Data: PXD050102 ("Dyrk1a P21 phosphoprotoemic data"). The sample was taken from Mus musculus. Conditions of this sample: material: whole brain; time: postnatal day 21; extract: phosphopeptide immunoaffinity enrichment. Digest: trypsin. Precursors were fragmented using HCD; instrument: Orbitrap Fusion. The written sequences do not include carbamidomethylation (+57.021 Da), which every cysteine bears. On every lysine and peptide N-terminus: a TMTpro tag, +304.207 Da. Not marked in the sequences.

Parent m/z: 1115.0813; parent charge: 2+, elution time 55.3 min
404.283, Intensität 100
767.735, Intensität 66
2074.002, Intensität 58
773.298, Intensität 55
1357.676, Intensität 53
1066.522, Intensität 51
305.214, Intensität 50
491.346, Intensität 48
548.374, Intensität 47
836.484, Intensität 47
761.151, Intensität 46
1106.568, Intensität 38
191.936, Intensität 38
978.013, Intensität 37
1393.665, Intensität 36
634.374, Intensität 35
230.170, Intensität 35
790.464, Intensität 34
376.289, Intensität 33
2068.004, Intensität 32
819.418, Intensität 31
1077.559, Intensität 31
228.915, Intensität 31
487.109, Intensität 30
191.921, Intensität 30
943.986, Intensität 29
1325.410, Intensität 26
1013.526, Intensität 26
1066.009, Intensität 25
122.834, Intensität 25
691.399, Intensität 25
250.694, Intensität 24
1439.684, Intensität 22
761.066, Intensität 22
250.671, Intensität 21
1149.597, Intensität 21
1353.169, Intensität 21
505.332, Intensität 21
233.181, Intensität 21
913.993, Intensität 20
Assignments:
mz,ion
836.484,y5
1439.684,y10
404.283,b1
505.332,b2
634.374,b3
691.399,b4
790.464,b5
1149.597,b8
1393.665,b10
978.013,b12++
1013.526,b13++
1077.559,b14++
376.289,a1
1106.568,p-NH3++
305.214,tag ion
Peptide call: VTEGVTEEEDKEAQG
Estimated confidence: 0.99
Calculated monoisotopic mass: 2228.1305 Da; Precursor error: +7.9 ppm; Explained intensity: 39%; Bonds covered: 10 of 14; Protein's organism: Mus musculus; Measured neutral mass: 2228.148 Da; Peptide ends: one end was not made by the enzyme; Order not shown by the fragments: T6-E8, E9-D10, K11-E12